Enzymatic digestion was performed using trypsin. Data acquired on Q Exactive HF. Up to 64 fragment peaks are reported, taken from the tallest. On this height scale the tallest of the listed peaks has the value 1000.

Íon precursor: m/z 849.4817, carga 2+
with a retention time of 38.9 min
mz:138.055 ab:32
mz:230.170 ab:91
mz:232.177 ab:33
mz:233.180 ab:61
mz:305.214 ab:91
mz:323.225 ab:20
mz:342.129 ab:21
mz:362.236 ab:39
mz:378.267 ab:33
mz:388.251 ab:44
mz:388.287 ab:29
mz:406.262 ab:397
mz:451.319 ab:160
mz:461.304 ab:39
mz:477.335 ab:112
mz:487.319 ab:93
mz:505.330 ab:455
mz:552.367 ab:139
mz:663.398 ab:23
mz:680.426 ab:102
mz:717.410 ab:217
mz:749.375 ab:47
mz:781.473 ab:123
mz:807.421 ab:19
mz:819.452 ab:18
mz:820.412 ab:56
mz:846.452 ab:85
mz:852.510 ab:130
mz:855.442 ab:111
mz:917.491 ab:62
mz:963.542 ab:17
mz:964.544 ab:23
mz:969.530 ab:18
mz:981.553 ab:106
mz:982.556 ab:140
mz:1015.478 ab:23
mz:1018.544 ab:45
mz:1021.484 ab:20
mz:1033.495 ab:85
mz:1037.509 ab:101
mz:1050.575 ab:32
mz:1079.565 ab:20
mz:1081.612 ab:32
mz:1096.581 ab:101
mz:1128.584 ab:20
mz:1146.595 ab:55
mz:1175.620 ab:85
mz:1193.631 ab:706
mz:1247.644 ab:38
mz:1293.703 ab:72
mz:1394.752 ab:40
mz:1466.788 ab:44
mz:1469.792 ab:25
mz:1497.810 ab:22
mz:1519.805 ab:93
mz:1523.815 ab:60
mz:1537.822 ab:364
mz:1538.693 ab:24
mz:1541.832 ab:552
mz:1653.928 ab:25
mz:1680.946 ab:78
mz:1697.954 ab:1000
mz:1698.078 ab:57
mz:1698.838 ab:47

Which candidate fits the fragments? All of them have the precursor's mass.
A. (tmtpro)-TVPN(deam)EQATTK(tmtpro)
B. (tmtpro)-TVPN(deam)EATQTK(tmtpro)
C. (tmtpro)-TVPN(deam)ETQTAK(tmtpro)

B.

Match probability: 0.99
Fragment ions: {"305.21": "intact tag", "342.13": "PN(deam)E internal", "378.27": "a1", "406.26": "b1", "451.32": "y1", "477.34": "a2", "487.32": "b2-H2O", "505.33": "b2", "552.37": "y2", "663.40": "y3-NH3", "680.43": "y3", "717.41": "b4", "781.47": "y4", "846.45": "b5", "852.51": "y5", "917.49": "b6", "963.54": "y6-H2O", "981.55": "y6", "1018.54": "b7", "1096.58": "y7", "1128.58": "b8-H2O", "1146.60": "b8", "1175.62": "y8-H2O", "1193.63": "y8", "1247.64": "b9", "1697.95": "parent"}